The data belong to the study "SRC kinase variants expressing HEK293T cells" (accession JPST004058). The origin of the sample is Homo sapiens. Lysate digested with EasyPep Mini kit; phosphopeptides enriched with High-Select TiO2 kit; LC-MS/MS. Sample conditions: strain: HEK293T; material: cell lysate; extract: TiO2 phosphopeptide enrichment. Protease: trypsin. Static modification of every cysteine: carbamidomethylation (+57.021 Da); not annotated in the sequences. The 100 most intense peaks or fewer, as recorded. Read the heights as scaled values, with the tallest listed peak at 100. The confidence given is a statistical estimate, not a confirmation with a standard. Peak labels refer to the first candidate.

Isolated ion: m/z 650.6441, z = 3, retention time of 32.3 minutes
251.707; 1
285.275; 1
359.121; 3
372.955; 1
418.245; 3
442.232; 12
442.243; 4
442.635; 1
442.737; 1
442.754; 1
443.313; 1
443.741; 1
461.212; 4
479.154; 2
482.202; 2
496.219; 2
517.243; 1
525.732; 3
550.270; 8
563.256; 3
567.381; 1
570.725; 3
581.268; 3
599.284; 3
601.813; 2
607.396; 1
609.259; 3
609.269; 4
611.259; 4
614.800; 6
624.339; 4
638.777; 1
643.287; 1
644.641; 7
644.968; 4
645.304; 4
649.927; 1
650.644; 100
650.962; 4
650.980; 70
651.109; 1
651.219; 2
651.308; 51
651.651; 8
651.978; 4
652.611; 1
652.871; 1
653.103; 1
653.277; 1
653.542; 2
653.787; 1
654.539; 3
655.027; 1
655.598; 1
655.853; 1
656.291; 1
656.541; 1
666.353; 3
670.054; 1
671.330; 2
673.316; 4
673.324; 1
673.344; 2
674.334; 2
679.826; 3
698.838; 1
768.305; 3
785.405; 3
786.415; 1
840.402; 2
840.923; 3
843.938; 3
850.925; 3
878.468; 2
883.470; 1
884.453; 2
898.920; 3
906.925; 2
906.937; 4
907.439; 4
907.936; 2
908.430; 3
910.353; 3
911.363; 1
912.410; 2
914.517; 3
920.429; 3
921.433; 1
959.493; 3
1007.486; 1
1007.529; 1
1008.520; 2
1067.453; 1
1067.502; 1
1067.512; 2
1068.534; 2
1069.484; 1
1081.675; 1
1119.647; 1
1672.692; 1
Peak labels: 673.316 y4; 883.470 y6 +PI; 442.232 y6^2; 550.270 y8^2 +SE; 614.800 y9^2 +E; 671.330 y10^2 +L; 906.925 y14^2; 609.259 b5; 1067.453 b9; 656.291 y4-NH3; 840.402 y13-H2O^2; 479.154 b4-NH3; 920.429 b8-H2O; 525.732 b9-NH3^2; 679.826 b12-H2O^2; 581.268 a5; 644.641 parent-H2O^3; 650.644 parent^3; 359.121 int. DEN; 442.737 y6^2 isotope; 650.980 parent^3 isotope; 921.433 b8-H2O isotope
Candidate: HDENILESEPIVY[Phospho]RR [high]
Elemental formula: C81H129N24O30P
Calculated monoisotopic mass: 1948.9044 Da
Error: +3.1 ppm
Matched intensity: 53%
Cleavages seen: 6 of 14
Neutral mass: 1948.910 Da
Stretches of unproven order: D2-I5, S8-E9, P10-I11, V12-R15